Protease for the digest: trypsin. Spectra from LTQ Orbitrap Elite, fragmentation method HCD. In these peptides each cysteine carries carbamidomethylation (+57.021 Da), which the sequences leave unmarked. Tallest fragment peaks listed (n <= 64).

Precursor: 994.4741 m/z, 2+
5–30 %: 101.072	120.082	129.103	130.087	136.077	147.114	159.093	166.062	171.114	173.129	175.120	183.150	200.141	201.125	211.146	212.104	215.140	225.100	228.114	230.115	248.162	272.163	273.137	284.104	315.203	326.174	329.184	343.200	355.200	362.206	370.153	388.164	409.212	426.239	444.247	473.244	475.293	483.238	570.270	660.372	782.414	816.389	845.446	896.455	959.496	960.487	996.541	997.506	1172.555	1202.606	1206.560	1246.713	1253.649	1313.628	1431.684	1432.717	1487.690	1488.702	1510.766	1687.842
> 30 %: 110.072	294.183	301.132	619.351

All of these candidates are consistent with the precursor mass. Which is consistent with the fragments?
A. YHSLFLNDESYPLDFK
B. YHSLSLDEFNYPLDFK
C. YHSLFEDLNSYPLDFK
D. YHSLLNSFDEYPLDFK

It's B: YHSLSLDEFNYPLDFK. How many b and y ions does each candidate match? 10 for A, 13 for B, 10 for C and 10 for D.

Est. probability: 90%
Peak identities: 110.07 (Imm-H); 120.08 (Imm-F); 129.10 (y1-H2O); 130.09 (y1-NH3); 136.08 (Imm-Y); 147.11 (y1); 173.13 (int SL-CO); 183.15 (int PL-CO); 201.13 (int SL); 211.15 (int PL); 225.10 (int HS); 273.14 (a2); 294.18 (y2); 301.13 (b2); 326.17 (int PLD); 370.15 (b3-H2O); 388.16 (b3); 409.21 (y3); 473.24 (int PLDF); 483.24 (b4-H2O); 570.27 (b5-H2O); 619.35 (y5); 782.41 (y6); 816.39 (b7); 896.46 (y7); 1172.56 (y9); 1206.56 (b10); 1487.69 (y12); 1488.70 (y12 13C); 1687.84 (y14)
Further peaks fit a co-eluting peptide: ATGLTLTQGWNNANALNTK, charge 2, m/z 994.52; its peaks: 230.12 (b3); 248.16 (y2); 343.20 (b4); 362.21 (y3); 444.25 (b5); 475.29 (y4); 660.37 (y6); 959.50 (y9); 1202.61 (y11)